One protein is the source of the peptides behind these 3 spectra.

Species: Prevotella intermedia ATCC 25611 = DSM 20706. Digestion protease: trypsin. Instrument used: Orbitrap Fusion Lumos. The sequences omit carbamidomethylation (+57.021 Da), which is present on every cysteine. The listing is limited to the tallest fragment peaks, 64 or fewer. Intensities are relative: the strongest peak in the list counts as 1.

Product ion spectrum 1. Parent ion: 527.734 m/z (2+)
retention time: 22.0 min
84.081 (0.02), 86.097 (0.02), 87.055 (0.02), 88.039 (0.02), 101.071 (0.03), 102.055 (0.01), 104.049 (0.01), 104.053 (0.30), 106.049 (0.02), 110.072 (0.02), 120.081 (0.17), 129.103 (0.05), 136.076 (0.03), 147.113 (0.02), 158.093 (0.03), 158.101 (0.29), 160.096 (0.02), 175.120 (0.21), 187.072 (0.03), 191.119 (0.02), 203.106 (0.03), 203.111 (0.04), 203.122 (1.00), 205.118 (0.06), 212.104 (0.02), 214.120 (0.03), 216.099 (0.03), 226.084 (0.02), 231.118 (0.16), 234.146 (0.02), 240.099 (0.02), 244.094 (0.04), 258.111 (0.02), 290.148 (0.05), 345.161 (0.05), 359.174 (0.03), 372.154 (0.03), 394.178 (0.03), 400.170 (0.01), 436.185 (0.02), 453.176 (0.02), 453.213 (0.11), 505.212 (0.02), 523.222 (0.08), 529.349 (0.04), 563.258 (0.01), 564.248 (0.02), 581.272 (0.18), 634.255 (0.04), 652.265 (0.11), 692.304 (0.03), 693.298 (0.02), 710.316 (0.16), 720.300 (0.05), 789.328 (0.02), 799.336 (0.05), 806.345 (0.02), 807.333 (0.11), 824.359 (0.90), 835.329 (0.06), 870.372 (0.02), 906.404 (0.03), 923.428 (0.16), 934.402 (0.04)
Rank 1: MVNEQYDR, secure, 99%
Explained peaks: 203.122 (a2), 824.359 (y6), 104.053 (imm(M)), 175.120 (y1), 581.272 (y4), 923.428 (y7), 231.118 (b2), 710.316 (y5), 807.333 (y6-NH3), 453.213 (y3), 290.148 (y2), 345.161 (b3), 244.094 (NE internal), 136.076 (imm(Y)), 692.304 (y5-H2O), 906.404 (y7-NH3), 372.154 (NEQ internal), 101.071 (imm(Q)), 214.120 (VN internal), 216.099 (NE-CO internal), 158.093 (y1-NH3), 564.248 (y4-NH3), 226.084 (NE-H2O internal), 88.039 (imm(D)), 436.185 (y3-NH3), 806.345 (y6-H2O), 87.055 (imm(N)), 102.055 (imm(E)), 563.258 (y4-H2O)
Likely interfering peptide: EGAFEECSK [z=2] - 147.113 (y1), 187.072 (b2), 234.146 (y2), 258.111 (b3), 394.178 (y3), 523.222 (y4), 652.265 (y5), 799.336 (y6), 870.372 (y7)

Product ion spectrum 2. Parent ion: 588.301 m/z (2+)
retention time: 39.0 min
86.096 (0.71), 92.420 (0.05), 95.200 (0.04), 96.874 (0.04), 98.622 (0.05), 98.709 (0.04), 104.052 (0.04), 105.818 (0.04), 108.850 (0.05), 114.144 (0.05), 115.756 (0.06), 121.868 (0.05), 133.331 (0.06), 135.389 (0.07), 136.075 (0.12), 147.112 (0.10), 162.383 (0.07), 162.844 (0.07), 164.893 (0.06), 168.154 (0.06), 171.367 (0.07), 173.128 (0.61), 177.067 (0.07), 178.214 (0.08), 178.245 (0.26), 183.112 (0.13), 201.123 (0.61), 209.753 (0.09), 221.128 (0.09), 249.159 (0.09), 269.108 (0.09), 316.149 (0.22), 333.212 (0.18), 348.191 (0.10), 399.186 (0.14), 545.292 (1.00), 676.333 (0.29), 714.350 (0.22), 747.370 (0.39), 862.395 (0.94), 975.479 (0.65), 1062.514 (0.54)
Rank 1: LSLDAMPDSVK, secure, 99%
Explained peaks: 545.292 (y5), 862.395 (y8), 86.096 (imm(L/I)), 975.479 (y9), 173.128 (a2), 201.123 (b2), 1062.514 (y10), 747.370 (y7), 676.333 (y6), 316.149 (SLD internal), 333.212 (y3), 399.186 (PDSV internal), 183.112 (b2-H2O), 147.112 (y1), 104.052 (imm(M))

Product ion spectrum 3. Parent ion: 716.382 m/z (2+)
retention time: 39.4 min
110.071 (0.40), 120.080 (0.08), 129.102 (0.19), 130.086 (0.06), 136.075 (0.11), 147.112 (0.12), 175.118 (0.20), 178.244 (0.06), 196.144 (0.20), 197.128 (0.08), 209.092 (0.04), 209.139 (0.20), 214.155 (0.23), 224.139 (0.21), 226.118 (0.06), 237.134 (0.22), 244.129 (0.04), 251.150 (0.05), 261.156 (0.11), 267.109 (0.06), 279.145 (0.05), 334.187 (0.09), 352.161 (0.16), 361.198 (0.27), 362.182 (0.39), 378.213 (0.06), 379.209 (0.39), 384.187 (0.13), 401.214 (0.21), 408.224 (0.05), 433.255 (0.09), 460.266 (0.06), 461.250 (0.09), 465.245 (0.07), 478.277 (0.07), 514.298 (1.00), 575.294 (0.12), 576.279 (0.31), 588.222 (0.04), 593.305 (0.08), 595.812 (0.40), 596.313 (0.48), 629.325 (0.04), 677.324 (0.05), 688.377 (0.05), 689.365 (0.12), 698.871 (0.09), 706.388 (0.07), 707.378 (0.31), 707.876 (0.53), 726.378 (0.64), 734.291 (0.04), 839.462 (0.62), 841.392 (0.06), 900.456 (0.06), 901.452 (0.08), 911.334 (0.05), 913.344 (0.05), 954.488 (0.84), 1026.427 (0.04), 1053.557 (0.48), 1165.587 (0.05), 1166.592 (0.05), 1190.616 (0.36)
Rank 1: QIHVDLPDLPER, secure, 99%
Explained peaks: 514.298 (y4), 954.488 (y8), 726.378 (y6), 839.462 (y7), 707.876 (precursor-NH3++), 596.313 (y10++ isotope), 1053.557 (y9), 595.812 (y10++), 110.071 (imm(H)), 362.182 (b3-NH3), 379.209 (b3), 1190.616 (y10), 707.378 (precursor-H2O++), 576.279 (b5-NH3), 361.198 (b3-H2O), 214.155 (a2), 237.134 (HV internal), 401.214 (y3), 224.139 (b2-H2O), 175.118 (y1), 209.139 (HV-CO internal), 352.161 (HVD internal), 384.187 (y3-NH3), 689.365 (b6-NH3), 575.294 (b5-H2O), 461.250 (b4-NH3), 593.305 (b5), 478.277 (b4), 706.388 (b6), 465.245 (IHVD internal), 900.456 (b8-H2O), 460.266 (b4-H2O), 688.377 (b6-H2O), 251.150 (IH internal), 629.325 (y5)

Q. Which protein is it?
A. ATP-dependent zinc metalloprotease FtsH (ftsH, A0A2G9IGA4).

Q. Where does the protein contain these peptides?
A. QIHVDLPDLPER (358-369), MVNEQYDR (583-590), LSLDAMPDSVK (645-655).

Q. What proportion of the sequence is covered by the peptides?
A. 5% coverage, from 31 of 688 residues.